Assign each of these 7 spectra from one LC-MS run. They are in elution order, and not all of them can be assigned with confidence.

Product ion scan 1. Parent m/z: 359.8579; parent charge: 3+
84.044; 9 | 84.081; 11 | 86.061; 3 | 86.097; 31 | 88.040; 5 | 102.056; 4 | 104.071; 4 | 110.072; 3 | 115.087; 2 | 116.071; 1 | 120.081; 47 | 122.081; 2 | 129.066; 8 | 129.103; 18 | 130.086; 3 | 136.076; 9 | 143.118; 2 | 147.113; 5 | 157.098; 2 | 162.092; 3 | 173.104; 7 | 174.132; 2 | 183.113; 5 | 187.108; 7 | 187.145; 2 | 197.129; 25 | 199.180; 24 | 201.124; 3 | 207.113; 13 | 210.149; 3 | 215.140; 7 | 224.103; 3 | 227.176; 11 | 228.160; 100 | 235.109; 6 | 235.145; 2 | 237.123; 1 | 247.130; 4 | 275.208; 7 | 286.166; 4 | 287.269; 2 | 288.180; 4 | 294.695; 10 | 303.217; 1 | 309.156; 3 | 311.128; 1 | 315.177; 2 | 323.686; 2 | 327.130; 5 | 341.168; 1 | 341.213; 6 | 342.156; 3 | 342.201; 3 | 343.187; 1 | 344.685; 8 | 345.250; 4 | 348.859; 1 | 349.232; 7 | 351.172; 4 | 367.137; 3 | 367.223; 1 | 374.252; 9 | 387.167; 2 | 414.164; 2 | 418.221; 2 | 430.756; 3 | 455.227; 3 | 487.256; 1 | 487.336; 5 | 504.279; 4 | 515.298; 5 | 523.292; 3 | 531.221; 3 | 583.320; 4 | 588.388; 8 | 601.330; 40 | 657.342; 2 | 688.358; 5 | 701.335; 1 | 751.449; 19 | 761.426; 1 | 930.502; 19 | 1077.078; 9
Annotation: 147.113 y(1), 275.208 y(2), 504.279 y(4), 601.330 y(5), 688.358 y(6), 344.685 y(6)^2, 418.221 y(7)^2, 129.103 y(1)-18, 130.086 y(1)-17, 187.108 y(3)-17^2, 487.256 y(4)-17, 583.320 y(5)-18, 930.502 y(8)-18, 102.056 a(1), 215.140 a(2), 327.130 PND internal, 414.164 SPND internal, 455.227 PNDK internal, 84.044 imm. E-18, 84.081 imm. K-17, 86.097 imm. L/I, 88.040 imm. D, 120.081 imm. F
Shortlist:
1. EIFSPNDKK (strong, 95%)
Further peaks fit a co-eluting peptide: NNVYTIAKR [z=3] - 303.217 y(2), 374.252 y(3), 487.336 y(4), 588.388 y(5), 751.449 y(6)

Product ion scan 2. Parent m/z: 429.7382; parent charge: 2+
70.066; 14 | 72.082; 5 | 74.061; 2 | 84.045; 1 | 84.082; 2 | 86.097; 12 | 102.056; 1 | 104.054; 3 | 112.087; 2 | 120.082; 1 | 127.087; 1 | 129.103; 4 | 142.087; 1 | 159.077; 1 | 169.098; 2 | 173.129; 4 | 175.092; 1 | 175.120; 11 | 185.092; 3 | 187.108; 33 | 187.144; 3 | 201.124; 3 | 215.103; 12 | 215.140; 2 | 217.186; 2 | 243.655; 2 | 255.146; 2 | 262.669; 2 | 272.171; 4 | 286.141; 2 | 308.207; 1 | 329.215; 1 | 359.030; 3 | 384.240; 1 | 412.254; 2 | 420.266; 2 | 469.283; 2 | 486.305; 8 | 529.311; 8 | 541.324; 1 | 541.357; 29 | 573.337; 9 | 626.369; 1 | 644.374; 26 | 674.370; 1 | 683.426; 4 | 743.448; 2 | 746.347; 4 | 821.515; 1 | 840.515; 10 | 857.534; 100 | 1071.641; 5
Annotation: 175.120 y(1), 486.305 y(4), 243.655 y(4)^2, 573.337 y(5), 644.374 y(6), 743.448 y(7), 215.103 b(2), 286.141 b(3), 469.283 y(4)-17, 626.369 y(6)-18, 187.108 a(2), 70.066 imm. P, 72.082 imm. V, 74.061 imm. T, 86.097 imm. L/I, 112.087 imm. R-17
Shortlist:
1. DVASPTLR (moderate, 80%)

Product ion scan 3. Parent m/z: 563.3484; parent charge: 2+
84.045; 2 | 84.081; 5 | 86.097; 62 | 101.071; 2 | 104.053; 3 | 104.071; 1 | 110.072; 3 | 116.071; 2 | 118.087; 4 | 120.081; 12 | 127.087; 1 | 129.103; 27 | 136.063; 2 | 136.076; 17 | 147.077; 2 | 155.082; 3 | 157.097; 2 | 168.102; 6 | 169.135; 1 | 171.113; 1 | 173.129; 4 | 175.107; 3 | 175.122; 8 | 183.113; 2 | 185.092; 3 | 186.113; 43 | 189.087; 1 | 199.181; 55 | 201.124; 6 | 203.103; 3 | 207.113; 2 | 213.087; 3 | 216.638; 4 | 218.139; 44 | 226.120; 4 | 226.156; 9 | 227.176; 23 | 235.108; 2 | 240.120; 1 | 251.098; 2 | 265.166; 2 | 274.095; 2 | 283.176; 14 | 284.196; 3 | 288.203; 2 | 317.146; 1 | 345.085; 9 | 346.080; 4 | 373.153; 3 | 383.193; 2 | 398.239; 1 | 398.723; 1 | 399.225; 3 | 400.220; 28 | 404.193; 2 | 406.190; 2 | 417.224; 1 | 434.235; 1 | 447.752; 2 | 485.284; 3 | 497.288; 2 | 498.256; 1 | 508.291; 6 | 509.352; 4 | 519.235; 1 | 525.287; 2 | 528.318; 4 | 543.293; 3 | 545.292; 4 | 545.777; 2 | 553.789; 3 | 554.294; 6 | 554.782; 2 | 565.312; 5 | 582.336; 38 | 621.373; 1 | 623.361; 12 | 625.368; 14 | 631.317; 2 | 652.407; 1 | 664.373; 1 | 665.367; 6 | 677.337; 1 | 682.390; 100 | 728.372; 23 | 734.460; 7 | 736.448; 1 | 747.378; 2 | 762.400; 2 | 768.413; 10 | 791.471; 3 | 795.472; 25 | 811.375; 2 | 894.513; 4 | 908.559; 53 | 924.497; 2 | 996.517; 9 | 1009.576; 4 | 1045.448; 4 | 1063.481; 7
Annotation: none made
Shortlist: unassigned

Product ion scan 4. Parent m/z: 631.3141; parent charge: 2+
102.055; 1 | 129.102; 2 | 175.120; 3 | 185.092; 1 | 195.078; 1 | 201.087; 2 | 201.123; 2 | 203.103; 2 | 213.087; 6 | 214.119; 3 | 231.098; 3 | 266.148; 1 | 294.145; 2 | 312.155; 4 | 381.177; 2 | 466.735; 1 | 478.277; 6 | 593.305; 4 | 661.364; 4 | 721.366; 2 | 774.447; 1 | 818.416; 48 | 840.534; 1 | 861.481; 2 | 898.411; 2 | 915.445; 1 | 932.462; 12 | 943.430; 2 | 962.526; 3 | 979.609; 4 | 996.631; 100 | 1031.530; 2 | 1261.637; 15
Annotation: none made
Shortlist: none found

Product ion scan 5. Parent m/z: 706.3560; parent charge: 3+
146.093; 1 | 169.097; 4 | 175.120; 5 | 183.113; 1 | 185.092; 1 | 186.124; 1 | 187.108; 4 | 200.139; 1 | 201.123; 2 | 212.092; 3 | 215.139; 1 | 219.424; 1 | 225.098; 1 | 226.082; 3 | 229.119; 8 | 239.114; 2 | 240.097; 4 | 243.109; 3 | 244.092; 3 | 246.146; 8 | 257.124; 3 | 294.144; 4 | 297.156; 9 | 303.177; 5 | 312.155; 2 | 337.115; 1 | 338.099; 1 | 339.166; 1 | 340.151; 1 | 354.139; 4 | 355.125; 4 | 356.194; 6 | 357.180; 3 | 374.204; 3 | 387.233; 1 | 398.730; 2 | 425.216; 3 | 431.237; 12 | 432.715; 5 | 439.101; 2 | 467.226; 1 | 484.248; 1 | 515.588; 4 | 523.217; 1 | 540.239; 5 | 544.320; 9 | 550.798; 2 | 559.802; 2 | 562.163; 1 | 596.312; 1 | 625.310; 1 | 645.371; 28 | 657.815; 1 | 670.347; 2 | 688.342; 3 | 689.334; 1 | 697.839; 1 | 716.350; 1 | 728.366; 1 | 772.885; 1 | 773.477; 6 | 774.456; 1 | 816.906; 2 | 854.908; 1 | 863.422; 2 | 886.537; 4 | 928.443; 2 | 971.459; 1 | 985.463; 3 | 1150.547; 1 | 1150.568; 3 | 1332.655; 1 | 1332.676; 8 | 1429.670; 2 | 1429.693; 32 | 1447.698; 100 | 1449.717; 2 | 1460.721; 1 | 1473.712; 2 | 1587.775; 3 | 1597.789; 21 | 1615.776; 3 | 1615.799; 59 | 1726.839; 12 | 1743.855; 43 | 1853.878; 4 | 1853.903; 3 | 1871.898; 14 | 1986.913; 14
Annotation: none made
Shortlist: no reliable match

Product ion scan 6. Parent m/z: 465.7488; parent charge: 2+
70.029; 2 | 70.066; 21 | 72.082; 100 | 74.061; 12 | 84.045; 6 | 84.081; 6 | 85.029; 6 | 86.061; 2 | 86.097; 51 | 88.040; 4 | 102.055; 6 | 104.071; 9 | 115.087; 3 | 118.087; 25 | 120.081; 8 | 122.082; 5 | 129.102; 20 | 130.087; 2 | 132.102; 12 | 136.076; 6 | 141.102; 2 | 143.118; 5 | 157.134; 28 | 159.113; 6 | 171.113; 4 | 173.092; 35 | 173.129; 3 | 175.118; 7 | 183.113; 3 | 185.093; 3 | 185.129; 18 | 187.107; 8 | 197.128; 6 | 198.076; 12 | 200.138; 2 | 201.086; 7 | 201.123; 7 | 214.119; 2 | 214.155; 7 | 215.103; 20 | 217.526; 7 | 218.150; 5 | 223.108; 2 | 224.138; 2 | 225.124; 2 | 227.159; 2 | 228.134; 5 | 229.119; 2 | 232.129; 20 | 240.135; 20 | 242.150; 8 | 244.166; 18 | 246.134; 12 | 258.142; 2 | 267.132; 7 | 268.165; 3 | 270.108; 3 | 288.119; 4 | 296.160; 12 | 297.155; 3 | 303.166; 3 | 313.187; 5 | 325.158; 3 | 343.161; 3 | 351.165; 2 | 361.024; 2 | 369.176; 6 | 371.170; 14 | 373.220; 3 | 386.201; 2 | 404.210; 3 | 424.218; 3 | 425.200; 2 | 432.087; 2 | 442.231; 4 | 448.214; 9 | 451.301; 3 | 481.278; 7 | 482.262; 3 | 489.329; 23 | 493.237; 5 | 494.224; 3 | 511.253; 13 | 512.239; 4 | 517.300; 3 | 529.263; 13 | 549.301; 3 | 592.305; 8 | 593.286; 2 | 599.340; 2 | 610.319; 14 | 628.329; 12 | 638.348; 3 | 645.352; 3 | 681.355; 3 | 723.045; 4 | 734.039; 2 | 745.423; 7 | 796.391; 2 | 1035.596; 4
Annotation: 118.087 y(1), 232.129 y(2), 303.166 y(3), 242.150 b(2), 313.187 b(3), 442.231 b(4), 529.263 b(5), 628.329 b(6), 214.119 y(2)-18, 215.103 y(2)-17, 224.138 b(2)-18, 225.124 b(2)-17, 296.160 b(3)-17, 424.218 b(4)-18, 425.200 b(4)-17, 511.253 b(5)-18, 512.239 b(5)-17, 610.319 b(6)-18, 681.355 b(7)-18, 796.391 b(8)-17, 214.155 a(2), 240.135 SVA-18 internal, 258.142 SVA internal, 270.108 AES-18 internal, 288.119 AES internal, 72.082 imm. V, 84.045 imm. E-18, 86.097 imm. L/I, 102.055 imm. E
Shortlist:
1. QLAESVANV (strong, 95%)

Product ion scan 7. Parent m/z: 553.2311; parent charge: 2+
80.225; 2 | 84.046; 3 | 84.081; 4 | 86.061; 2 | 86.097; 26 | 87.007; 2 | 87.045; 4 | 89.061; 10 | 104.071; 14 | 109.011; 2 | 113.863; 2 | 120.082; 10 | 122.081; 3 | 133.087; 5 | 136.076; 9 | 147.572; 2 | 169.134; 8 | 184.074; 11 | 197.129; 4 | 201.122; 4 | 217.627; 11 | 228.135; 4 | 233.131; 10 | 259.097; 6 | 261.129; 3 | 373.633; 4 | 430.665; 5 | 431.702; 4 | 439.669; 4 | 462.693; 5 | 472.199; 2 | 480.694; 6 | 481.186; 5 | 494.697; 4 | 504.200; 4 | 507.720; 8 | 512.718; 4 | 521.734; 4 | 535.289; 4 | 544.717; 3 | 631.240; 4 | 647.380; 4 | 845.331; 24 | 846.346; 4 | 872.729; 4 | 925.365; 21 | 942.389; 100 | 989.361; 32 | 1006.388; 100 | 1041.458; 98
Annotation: none made
Shortlist: unknown

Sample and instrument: This sample is of Homo sapiens origin. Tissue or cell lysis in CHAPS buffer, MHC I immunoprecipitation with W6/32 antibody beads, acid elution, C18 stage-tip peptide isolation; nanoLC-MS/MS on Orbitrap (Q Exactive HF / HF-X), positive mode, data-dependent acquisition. Protease digestion: not performed.